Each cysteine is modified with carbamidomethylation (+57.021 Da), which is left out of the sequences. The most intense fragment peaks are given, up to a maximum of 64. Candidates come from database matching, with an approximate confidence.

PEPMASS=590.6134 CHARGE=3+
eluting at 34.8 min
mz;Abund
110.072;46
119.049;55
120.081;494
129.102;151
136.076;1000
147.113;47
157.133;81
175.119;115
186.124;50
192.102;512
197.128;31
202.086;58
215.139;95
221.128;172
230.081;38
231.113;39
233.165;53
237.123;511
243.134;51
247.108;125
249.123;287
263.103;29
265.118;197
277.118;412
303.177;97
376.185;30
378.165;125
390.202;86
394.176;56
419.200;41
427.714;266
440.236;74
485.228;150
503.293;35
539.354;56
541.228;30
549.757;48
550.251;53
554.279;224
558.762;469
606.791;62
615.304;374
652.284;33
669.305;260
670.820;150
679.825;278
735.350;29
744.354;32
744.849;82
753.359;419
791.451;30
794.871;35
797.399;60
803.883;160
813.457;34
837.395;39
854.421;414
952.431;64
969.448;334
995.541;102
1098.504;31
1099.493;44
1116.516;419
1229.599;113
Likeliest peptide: YTFEIFDGKDNHQR (secure, 99%)
PTMs: none
Intensity explained: 86%
Bond coverage: 13 of 13
From protein: Myomesin-2 (MYOM2, P54296)
Position in protein: 1301-1314
Taxon: Homo sapiens
Order taken from the database: none
Identified fragments: 136.076 [Imm-Y], 237.123 [a2], 120.081 [Imm-F], 558.762 [y9^2], 1116.516 [y9], 753.359 [y12^2], 854.421 [y7], 277.118 [internal FE], 615.304 [y10^2], 969.448 [y8], 249.123 [internal TF], 679.825 [y11^2], 427.714 [y7^2], 669.305 [y5], 554.279 [y4], 265.118 [b2], 221.128 [internal TF-28], 803.883 [y13^2], 485.228 [y8^2], 670.820 [y11-18^2], 247.108 [b2-18], 378.165 [internal TFE], 175.119 [y1], 1229.599 [y10], 303.177 [y2], 215.139 [internal EI-28], 390.202 [y6-18^2], 744.849 [y12-17^2], 440.236 [y3], 606.791 [y10-17^2], 797.399 [y6], 394.176 [b3-18], 550.251 [y9-17^2], 243.134 [internal EI], 186.124 [internal GK], 549.757 [y9-18^2], 110.072 [Imm-H], 1099.493 [y9-17], 419.200 [y7-17^2], 231.113 [internal TF-18], 837.395 [y7-17], 794.871 [y13-18^2], 652.284 [y5-17], 744.354 [y12-18^2], 1098.504 [y9-18], 541.228 [b4], 376.185 [internal IFD], 263.103 [internal FD]

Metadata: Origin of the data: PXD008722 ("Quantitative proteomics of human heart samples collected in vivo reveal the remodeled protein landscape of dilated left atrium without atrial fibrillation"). The sample under study is from Homo sapiens. Sample details: material: right atrium biopsy; clinical group: mitral valve regurgitation; fraction: 5. The sample was digested using trypsin. MS/MS on Q Exactive, fragmentation by HCD.